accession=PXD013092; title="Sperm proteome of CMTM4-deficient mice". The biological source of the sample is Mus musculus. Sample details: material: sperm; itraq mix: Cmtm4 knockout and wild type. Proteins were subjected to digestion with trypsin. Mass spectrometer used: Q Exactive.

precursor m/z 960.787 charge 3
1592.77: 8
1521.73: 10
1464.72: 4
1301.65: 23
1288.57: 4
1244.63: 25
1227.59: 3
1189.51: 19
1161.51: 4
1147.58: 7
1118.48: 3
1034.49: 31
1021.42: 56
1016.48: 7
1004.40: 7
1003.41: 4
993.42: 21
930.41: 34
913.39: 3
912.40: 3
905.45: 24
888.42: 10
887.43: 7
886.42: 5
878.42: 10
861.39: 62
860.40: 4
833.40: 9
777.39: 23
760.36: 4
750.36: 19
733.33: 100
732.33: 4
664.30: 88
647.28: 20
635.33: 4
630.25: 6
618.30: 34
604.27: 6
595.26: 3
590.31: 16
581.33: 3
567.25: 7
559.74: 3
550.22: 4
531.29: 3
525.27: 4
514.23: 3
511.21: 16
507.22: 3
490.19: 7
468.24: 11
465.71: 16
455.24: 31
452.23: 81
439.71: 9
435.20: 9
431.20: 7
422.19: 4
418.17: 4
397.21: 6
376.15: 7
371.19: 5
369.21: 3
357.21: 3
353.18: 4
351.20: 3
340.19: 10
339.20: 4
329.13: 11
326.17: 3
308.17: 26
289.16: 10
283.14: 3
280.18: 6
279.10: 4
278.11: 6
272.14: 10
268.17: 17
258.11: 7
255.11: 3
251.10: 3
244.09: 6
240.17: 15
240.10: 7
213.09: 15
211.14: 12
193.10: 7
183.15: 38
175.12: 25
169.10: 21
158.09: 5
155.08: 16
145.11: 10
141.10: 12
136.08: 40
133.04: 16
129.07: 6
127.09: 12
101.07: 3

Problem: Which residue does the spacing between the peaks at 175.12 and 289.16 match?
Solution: A residue mass of 114.04, that of asparagine (N), matches the observed gap of 114.04.

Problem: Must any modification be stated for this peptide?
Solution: Yes: an iTRAQ 4-plex tag on the N-terminus and carbamidomethylation on C6.

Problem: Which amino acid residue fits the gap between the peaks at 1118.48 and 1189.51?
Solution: That is a gap of 71.03, so it matches alanine (A) (residue mass 71.04).

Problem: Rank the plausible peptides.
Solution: (itraq4)-YFYDQC(cam)PAVAGYGPIEQLPDYNR (prob. 99%)

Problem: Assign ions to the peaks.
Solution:
101.07: imm. Q
127.09: internal-GP-CO
129.07: internal-AG
133.04: imm. C(cam)
136.08: imm. Y
141.10: internal-PA-CO
145.11: cleaved tag
155.08: internal-GP
158.09: y1-NH3
169.10: internal-PA
175.12: y1
183.15: internal-PI-CO
211.14: internal-PI
213.09: internal-PD
240.10: internal-EQ-H2O
244.09: internal-DQ
251.10: internal-YD-CO
258.11: internal-EQ
268.17: internal-PAV
272.14: y2-NH3
278.11: internal-YN
279.10: internal-YD
280.18: a1
289.16: y2
308.17: b1
326.17: internal-LPD
329.13: internal-C(cam)PA
339.20: internal-QLP
340.19: internal-PIE
353.18: internal-IEQ-H2O
371.19: internal-IEQ
376.15: internal-PDY
397.21: internal-GPIE
435.20: y3-NH3
452.23: y3
455.24: b2
468.24: internal-PIEQ
490.19: internal-PDYN
550.22: y4-NH3
567.25: y4
581.33: internal-PIEQL
590.31: a3
618.30: b3
647.28: y5-NH3
664.30: y5
733.33: b4
760.36: y6-NH3
777.39: y6
833.40: a5
861.39: b5
887.43: y7-H2O
888.42: y7-NH3
905.45: y7
993.42: a6
1003.41: b6-H2O
1004.40: b6-NH3
1016.48: y8-H2O
1021.42: b6
1034.49: y8
1118.48: b7
1147.58: y9
1161.51: a8
1189.51: b8
1227.59: y10-NH3
1244.63: y10
1288.57: b9
1301.65: y11
1464.72: y12
1521.73: y13
1592.77: y14

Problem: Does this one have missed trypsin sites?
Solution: It has none.